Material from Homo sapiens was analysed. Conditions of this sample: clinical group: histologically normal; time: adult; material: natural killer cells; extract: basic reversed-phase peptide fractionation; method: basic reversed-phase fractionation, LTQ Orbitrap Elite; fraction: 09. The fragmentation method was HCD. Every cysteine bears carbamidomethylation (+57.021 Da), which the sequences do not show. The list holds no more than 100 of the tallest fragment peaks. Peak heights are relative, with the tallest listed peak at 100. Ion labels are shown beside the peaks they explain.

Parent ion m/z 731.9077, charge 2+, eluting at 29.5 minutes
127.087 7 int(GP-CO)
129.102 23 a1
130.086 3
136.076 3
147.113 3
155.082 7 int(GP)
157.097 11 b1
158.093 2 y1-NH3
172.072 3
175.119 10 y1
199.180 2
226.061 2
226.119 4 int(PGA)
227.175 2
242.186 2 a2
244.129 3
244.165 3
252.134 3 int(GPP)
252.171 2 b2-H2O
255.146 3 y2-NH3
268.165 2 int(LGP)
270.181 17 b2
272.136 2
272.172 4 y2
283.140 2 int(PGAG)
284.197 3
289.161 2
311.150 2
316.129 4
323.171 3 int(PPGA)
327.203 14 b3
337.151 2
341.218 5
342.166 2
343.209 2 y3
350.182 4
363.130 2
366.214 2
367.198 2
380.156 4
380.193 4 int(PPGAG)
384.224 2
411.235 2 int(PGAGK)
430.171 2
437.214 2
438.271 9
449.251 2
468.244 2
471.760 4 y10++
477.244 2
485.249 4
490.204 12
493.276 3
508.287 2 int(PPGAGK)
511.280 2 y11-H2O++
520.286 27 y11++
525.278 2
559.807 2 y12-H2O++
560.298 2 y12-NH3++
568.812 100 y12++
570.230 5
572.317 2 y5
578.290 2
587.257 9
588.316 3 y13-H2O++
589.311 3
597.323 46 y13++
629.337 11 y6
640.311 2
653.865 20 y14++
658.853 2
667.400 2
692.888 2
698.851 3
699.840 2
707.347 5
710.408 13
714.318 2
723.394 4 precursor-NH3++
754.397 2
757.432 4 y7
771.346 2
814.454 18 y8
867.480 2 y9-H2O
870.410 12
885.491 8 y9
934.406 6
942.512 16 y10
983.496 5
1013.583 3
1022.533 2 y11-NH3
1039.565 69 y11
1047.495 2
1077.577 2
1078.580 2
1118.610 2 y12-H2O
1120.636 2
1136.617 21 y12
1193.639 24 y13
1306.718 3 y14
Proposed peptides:
1. (carb)-LLGPPGAGKGTQAPR	99%
Modifications: carbamylation on the N-terminus
Monoisotopic mass: 1461.8052 Da
Share of listed intensity explained: 73%
Cleavages seen: 13 of 14
Protein: Adenylate kinase 2, mitochondrial (AK2, P54819)
Residues: 20-34
Protein's organism: Homo sapiens
Precursor neutral mass: 1461.801 Da